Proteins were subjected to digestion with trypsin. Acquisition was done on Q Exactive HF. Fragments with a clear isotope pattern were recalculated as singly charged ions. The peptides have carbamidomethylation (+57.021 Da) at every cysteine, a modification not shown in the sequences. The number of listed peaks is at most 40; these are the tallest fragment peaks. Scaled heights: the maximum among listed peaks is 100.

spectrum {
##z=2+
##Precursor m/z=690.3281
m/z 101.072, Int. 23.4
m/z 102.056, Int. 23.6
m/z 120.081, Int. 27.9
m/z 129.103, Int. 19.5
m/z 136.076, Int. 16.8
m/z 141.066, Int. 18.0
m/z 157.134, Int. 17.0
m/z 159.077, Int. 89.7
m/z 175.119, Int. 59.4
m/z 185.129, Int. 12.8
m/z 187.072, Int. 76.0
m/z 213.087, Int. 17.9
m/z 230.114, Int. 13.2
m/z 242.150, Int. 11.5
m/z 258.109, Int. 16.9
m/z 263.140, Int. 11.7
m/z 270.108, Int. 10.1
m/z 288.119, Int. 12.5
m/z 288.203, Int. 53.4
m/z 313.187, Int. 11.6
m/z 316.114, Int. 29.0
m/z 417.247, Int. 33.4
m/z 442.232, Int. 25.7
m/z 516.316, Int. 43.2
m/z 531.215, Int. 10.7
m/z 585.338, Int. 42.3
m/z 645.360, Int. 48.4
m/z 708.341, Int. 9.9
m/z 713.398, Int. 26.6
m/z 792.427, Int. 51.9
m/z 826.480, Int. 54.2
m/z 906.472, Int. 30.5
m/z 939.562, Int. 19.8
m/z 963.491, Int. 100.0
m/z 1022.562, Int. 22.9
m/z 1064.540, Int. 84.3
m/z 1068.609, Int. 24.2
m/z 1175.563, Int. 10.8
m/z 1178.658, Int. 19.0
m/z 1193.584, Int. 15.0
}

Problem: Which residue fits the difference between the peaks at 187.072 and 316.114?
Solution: Taking the difference yields 129.042, in agreement with glutamate (E), residue mass 129.043.

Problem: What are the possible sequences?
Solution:
#1 N(+0.98)AETGNFEVEIR [0.95]

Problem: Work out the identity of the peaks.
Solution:
y8: 963.491
a2: 159.077
y9: 1064.540
b2: 187.072
y1: 175.119
y2: 288.203
y6: 792.427
y5: 645.360
y4: 516.316
y3: 417.247
y7: 906.472
b3: 316.114
Imm-F: 120.081
Imm-E: 102.056
y10: 1193.584
a3: 288.119
y10-H2O: 1175.563

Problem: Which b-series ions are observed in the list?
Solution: b2 and b3.

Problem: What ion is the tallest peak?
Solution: The peak at m/z 963.491 belongs to y8, i.e. the last 8 residues (GNFEVEIR), charge 1+.

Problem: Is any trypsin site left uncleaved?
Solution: None.

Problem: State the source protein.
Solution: Large ribosomal subunit protein uL6 alpha-beta domain-containing protein (SMACR_04274, A0A8S9A2S4), residues 106 to 117.